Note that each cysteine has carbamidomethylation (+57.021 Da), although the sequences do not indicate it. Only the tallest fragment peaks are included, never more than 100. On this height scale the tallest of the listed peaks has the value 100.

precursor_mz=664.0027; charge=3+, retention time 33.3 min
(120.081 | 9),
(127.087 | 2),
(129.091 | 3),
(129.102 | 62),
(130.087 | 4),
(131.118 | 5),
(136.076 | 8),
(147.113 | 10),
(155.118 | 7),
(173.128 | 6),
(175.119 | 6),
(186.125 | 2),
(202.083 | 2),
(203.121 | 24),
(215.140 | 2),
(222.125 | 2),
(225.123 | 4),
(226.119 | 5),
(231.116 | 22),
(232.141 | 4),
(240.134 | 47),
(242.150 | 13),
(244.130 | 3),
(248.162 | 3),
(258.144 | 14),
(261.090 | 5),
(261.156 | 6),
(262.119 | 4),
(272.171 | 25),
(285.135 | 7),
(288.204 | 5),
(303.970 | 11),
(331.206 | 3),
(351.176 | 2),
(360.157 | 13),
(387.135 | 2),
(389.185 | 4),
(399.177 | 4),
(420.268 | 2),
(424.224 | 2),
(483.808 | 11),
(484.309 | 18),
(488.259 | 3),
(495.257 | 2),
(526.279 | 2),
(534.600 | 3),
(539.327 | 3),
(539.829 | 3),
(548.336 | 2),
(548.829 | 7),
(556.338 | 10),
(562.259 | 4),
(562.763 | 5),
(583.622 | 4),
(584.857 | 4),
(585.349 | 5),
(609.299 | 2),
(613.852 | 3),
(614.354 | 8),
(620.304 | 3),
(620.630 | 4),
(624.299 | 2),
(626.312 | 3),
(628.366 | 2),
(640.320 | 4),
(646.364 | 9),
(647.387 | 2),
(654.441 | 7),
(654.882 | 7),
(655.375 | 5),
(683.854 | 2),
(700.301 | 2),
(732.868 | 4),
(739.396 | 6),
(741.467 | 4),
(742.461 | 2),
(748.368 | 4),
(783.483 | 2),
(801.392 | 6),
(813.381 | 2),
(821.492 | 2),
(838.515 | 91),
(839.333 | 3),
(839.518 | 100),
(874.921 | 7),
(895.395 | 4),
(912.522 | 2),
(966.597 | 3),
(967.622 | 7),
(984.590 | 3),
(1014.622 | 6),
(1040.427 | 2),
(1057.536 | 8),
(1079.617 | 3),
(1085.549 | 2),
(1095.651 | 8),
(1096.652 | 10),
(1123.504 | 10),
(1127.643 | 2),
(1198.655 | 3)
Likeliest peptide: LQFHNVKPECLEAYNK, probability 0.90
Mods: only the fixed ones
Chemical formula: C89H136N24O26S
Monoisotopic mass: 1988.9778 Da
Mass error: +4.2 ppm
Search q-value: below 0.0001
Protein's organism: Homo sapiens
Measured neutral mass: 1988.986 Da
Residues whose order the peaks leave open: L1-Q2, P8-L11
Explained peaks: 120.08: imm F, 129.10: y1-H2O, 130.09: y1-NH3, 136.08: imm Y, 147.11: y1, 225.12: b2-NH3, 242.15: b2, 244.13: y2-NH3, 261.16: y2, 424.22: y3, 495.26: y4, 526.28: b4, 534.60: y13^3, 562.26: y9^2, 562.76: y9^2+i, 583.62: y14^3, 624.30: y5, 626.31: y10^2, 640.32: b5, 683.85: b11^2, 732.87: y12^2, 739.40: b6, 748.37: b12^2, 801.39: y13^2, 874.92: y14^2, 1123.50: y9

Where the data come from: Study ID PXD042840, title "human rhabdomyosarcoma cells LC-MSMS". Biological source: Homo sapiens. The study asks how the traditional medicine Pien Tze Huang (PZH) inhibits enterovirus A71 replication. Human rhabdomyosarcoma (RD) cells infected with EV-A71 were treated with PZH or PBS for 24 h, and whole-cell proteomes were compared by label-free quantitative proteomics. Sample details: run type: blank. Peptides were produced with trypsin as the protease. Precursors were fragmented using HCD; instrument: Q Exactive HF.